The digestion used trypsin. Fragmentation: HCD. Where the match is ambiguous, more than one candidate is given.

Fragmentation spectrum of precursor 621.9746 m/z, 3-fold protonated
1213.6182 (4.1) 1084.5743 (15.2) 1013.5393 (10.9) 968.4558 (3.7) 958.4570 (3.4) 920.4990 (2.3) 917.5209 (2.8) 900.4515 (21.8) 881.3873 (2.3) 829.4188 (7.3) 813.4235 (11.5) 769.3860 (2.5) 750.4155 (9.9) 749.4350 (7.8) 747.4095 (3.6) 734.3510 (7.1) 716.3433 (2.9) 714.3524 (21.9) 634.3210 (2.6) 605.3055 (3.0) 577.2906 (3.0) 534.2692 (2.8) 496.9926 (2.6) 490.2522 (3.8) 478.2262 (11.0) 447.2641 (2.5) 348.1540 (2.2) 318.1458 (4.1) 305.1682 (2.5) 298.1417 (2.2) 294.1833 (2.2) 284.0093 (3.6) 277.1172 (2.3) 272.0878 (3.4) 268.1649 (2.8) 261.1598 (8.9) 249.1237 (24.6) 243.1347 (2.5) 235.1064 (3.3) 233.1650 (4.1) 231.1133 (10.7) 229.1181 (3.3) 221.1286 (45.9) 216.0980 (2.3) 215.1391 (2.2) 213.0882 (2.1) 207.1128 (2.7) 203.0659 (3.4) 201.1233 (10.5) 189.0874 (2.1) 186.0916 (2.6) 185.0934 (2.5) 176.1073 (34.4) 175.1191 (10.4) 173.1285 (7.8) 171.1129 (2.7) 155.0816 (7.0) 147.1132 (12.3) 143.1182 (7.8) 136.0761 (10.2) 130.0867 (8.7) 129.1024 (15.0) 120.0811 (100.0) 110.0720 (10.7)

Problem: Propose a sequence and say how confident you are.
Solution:
1. FTSDSLEALSVHVSSER 0.99

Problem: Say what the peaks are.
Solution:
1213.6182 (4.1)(y11) 1084.5743 (15.2)(y10) 1013.5393 (10.9)(y9) 968.4558 (3.7)(n/a) 958.4570 (3.4)(n/a) 920.4990 (2.3)(n/a) 917.5209 (2.8)(n/a) 900.4515 (21.8)(y8) 881.3873 (2.3)(n/a) 829.4188 (7.3)(n/a) 813.4235 (11.5)(y7) 769.3860 (2.5)(n/a) 750.4155 (9.9)(n/a) 749.4350 (7.8)(n/a) 747.4095 (3.6)(n/a) 734.3510 (7.1)(n/a) 716.3433 (2.9)(n/a) 714.3524 (21.9)(y6) 634.3210 (2.6)(n/a) 605.3055 (3.0)(n/a) 577.2906 (3.0)(y5) 534.2692 (2.8)(n/a) 496.9926 (2.6)(n/a) 490.2522 (3.8)(n/a) 478.2262 (11.0)(y4) 447.2641 (2.5)(n/a) 348.1540 (2.2)(n/a) 318.1458 (4.1)(b3-H2O) 305.1682 (2.5)(n/a) 298.1417 (2.2)(n/a) 294.1833 (2.2)(n/a) 284.0093 (3.6)(n/a) 277.1172 (2.3)(n/a) 272.0878 (3.4)(n/a) 268.1649 (2.8)(n/a) 261.1598 (8.9)(n/a) 249.1237 (24.6)(b2) 243.1347 (2.5)(int LE) 235.1064 (3.3)(n/a) 233.1650 (4.1)(n/a) 231.1133 (10.7)(b2-H2O) 229.1181 (3.3)(n/a) 221.1286 (45.9)(a2) 216.0980 (2.3)(n/a) 215.1391 (2.2)(int LE-CO) 213.0882 (2.1)(n/a) 207.1128 (2.7)(n/a) 203.0659 (3.4)(int SD) 201.1233 (10.5)(int SL) 189.0874 (2.1)(int TS) 186.0916 (2.6)(n/a) 185.0934 (2.5)(n/a) 176.1073 (34.4)(n/a) 175.1191 (10.4)(y1) 173.1285 (7.8)(int SL-CO) 171.1129 (2.7)(n/a) 155.0816 (7.0)(n/a) 147.1132 (12.3)(n/a) 143.1182 (7.8)(n/a) 136.0761 (10.2)(n/a) 130.0867 (8.7)(n/a) 129.1024 (15.0)(n/a) 120.0811 (100.0)(imm. F) 110.0720 (10.7)(imm. H)

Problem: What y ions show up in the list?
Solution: y1, y4, y5, y6, y7, y8, y9, y10 and y11.